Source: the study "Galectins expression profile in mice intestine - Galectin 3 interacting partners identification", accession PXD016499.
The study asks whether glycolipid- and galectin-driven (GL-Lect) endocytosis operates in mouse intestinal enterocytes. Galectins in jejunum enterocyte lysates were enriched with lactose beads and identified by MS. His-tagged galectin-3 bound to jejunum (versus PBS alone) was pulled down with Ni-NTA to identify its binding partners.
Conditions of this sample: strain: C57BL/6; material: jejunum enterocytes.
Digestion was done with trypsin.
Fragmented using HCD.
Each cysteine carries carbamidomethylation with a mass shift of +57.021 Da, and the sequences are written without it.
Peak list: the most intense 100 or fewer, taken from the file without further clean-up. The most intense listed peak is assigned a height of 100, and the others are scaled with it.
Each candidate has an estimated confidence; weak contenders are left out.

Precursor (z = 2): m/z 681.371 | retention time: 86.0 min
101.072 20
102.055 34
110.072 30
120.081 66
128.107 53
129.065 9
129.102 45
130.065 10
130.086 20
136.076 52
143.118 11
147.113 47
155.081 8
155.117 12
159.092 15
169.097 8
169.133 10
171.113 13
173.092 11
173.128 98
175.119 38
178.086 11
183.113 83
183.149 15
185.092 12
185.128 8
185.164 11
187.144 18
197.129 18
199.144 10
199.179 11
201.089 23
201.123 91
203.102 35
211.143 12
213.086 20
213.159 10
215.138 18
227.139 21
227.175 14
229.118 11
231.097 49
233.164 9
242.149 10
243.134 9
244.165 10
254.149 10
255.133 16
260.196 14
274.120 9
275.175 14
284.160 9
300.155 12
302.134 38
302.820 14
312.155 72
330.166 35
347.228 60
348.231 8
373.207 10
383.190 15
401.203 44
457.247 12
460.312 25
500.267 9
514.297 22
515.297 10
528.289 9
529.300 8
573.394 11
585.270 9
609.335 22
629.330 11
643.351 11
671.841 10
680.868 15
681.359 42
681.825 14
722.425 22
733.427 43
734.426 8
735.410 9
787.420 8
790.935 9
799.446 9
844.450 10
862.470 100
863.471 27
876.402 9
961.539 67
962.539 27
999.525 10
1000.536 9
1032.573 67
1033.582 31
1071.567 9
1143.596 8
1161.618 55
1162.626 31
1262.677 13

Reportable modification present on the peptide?
None.

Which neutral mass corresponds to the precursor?
The neutral mass is 1360.727 Da, from (m/z − 1.00728) × 2.

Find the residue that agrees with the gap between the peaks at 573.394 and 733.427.
Measured gap 160.033 versus residue mass 160.031: a match to cysteine (C) with carbamidomethylation.

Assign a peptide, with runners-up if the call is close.
  VTEAVECLLSLK (99%)

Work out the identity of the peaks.
862.470 y7; 173.128 a2; 201.123 b2; 183.113 b2-H2O; 312.155 b3-H2O; 961.539 y8; 1032.573 y9; 347.228 y3; 1161.618 y10; 231.097 int. TE; 147.113 y1; 129.102 y1-H2O; 401.203 b4; 733.427 y6; 302.134 int. TEA; 330.166 b3; 203.102 int. TE-CO; 102.055 E immonium; 1033.582 y9 iso1; 1162.626 y10 iso1; 863.471 y7 iso1; 962.539 y8 iso1; 460.312 y4; 201.089 int. EA; 213.086 int. TE-H2O; 130.086 y1-NH3; 383.190 b4-H2O; 227.175 int. LL; 260.196 y2; 171.113 int. AV; 300.155 int. EAV; 173.092 int. EA-CO; 573.394 y5; 229.118 int. VE; 199.179 int. LL-CO; 143.118 int. AV-CO; 373.207 a4; 274.120 int. CL; 500.267 b5; 348.231 y3 iso1; 1143.596 y10-H2O; 734.426 y6 iso1

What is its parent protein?
Bifunctional glutamate/proline--tRNA ligase (Eprs1, Q8CGC7), residues 850 to 861.